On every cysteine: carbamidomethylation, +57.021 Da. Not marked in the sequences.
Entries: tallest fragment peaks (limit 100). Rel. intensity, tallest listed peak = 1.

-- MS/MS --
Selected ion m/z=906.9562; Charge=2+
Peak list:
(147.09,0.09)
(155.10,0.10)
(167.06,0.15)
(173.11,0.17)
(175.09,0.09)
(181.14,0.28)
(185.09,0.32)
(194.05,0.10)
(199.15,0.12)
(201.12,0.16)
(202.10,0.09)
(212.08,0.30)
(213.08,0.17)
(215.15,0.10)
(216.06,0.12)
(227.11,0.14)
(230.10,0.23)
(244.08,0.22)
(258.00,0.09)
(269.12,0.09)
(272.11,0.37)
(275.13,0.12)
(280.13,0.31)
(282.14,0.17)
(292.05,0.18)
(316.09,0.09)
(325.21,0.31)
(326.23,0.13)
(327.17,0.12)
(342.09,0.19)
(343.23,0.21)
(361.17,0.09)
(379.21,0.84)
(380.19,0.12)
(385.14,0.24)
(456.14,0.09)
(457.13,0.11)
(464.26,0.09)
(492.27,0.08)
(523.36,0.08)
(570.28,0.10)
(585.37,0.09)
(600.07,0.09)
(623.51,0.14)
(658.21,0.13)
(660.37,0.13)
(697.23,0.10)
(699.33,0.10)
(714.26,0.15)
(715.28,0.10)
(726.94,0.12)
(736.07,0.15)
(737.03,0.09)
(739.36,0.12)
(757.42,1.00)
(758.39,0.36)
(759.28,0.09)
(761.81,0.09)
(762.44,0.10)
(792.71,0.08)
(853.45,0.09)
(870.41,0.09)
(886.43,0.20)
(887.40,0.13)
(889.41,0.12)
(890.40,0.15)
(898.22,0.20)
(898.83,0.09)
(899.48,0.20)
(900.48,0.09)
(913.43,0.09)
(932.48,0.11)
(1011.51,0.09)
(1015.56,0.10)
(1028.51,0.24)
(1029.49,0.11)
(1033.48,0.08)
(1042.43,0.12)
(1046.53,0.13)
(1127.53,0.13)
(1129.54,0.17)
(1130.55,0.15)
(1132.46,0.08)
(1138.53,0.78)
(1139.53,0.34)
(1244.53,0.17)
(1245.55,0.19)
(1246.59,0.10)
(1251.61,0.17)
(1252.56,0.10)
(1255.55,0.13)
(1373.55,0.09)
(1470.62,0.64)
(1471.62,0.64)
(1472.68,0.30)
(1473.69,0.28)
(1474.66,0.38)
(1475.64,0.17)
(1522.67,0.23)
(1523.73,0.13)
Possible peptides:
  QTLPEDNEEPPALPPR[+10.0083] - firm
Formula: C72[13C]6H123N17[15N]4O28; Monoisotopic mass: 1811.8929 Da; Explained intensity: 37%; From protein: Hematopoietic lineage cell-specific protein (HCLS1, P14317); Order not fixed by the main ion series: Q1-T2, P11-A12
Fragment ions:
y_1: 185.09
y_2: 282.14
y_3: 379.21
y_4: 492.27
y_6: 660.37
y_7: 757.42
y_8: 886.43
y_9: 1015.56
y_10: 1129.54
y_11: 1244.53
y_12: 1373.55
y_13: 1470.62
y_13^2+: 736.07
b_2: 230.10
b_3: 343.23
y_1-18: 167.06
y_3-18: 361.17
b_2-18: 212.08
b_3-18: 325.21
y_3 iso1: 380.19
y_7 iso1: 758.39
y_8 iso1: 887.40
y_10 iso1: 1130.55
y_13 iso1: 1471.62

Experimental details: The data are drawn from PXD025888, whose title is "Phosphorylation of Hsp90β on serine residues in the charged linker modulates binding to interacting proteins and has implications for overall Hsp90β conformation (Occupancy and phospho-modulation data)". The origin of the sample is Homo sapiens. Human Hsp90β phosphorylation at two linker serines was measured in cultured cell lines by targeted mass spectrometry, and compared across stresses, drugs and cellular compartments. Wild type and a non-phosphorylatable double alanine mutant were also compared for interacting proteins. Spectrometer: Orbitrap Fusion. Expect fragment mass errors of up to 0.5 m/z.